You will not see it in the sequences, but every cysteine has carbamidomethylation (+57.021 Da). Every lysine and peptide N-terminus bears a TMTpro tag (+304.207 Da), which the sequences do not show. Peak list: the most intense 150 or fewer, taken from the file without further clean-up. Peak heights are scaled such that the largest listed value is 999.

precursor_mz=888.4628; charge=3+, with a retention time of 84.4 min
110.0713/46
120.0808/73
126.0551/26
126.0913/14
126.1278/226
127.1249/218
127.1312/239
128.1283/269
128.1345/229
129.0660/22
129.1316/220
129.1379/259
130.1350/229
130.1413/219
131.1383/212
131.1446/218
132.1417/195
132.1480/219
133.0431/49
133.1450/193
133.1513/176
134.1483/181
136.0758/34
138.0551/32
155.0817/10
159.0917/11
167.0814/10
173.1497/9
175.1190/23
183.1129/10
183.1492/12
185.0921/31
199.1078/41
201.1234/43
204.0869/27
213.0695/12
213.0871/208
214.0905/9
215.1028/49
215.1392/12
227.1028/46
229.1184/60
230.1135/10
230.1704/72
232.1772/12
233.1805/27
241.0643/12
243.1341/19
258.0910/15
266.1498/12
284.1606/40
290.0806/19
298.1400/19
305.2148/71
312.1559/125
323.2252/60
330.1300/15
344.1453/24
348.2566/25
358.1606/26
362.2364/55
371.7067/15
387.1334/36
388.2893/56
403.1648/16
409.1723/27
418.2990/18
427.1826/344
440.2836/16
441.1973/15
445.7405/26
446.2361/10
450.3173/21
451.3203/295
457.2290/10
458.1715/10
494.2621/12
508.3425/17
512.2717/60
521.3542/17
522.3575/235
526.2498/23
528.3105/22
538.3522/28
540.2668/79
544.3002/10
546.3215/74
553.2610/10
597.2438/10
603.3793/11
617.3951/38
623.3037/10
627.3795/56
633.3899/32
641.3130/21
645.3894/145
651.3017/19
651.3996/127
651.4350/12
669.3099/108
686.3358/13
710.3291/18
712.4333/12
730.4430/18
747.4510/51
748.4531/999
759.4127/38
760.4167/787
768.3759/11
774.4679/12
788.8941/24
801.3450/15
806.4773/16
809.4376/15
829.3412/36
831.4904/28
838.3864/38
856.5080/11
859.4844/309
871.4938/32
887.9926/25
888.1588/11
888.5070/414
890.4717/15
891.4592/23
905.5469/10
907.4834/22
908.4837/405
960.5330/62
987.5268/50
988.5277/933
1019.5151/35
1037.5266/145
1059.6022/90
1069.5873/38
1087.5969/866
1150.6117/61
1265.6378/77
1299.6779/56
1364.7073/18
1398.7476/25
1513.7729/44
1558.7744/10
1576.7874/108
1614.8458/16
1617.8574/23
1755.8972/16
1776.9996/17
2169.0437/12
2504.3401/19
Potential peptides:
* GPSVDVEVPDVDLECPEAK, 0.99
Modifications: only the fixed ones | Elemental formula: C103[13C]14H189N23[15N]4O40S | Bonds covered: 16 of 18 | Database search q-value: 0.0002 | Protein match: AHNAK nucleoprotein (Ahnak, A0ABK0LFP9) | Organism: Rattus norvegicus | Measured neutral mass: 2662.367 Da | Order not shown by the fragments: P2-S3, P9-D10
Peak identities: 748.4531 -> y4 | 988.5277 -> b7 | 1087.5969 -> b8 | 760.4167 -> b5 | 908.4837 -> y5 | 427.1826 -> int PDVD | 859.4844 -> b6 | 451.3203 -> y1 | 128.1283 -> reporter | 129.1379 -> reporter | 127.1312 -> reporter | 522.3575 -> y2 | 128.1345 -> reporter | 130.1350 -> reporter | 126.1278 -> reporter | 129.1316 -> reporter | 130.1413 -> reporter | 132.1480 -> reporter | 127.1249 -> reporter | 131.1446 -> reporter | 131.1383 -> reporter | 213.0871 -> int PD | 132.1417 -> reporter | 133.1450 -> reporter | 134.1483 -> reporter | 133.1513 -> reporter | 1037.5266 -> y6 | 645.3894 -> b4 | 651.3996 -> y3 | 312.1559 -> int VPD | 669.3099 -> int PDVDLE | 1576.7874 -> y11 | 1059.6022 -> a8 | 540.2668 -> int PDVDL | 1265.6378 -> y8 | 546.3215 -> b3 | 305.2148 -> cleaved tag | 960.5330 -> a7 | 1150.6117 -> y7 | 229.1184 -> int VE | 627.3795 -> b4-H2O | 1299.6779 -> b10 | 362.2364 -> b1 | 215.1028 -> int VD | 133.0431 -> immonium C(cam) | 227.1028 -> int PE | 1513.7729 -> b12 | 201.1234 -> int VE-CO | 199.1078 -> int PE-CO | 284.1606 -> int PSV | 1069.5873 -> b8-H2O | 617.3951 -> a4 | 387.1334 -> int ECP | 1019.5151 -> y6-H2O | 633.3899 -> y3-H2O | 185.0921 -> int PS | 831.4904 -> a6 | 445.7405 -> y5-H2O^2+ | 358.1606 -> int DLE | 1398.7476 -> b11 | 788.8941 -> y11^2+ | 344.1453 -> int DVE | 891.4592 -> y5-NH3 | 528.3105 -> b3-H2O | 243.1341 -> int LE | 298.1400 -> int PEA | 290.0806 -> int EC | 730.4430 -> y4-H2O | 1364.7073 -> y9 | 1755.8972 -> b14 | 403.1648 -> int LEC | 330.1300 -> int DVD | 258.0910 -> int CP | 890.4717 -> y5-H2O | 441.1973 -> int EVPD | 215.1392 -> int LE-CO | 266.1498 -> int PSV-H2O | 446.2361 -> y5-NH3^2+ | 457.2290 -> int VDLE | 1558.7744 -> y11-H2O | 458.1715 -> int CPEA | 167.0814 -> int PS-H2O | 214.0905 -> int PD 13C

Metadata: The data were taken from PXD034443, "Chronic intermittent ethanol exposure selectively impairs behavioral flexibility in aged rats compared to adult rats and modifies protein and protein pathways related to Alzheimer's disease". This one is from Rattus norvegicus. Conditions of this sample: material: hippocampus; time: young adult (8 weeks old at start); tmt mix: ethanol gavage and water gavage rats; fraction: 12. The proteins underwent trypsin digestion. The instrument in this experiment was Q Exactive HF.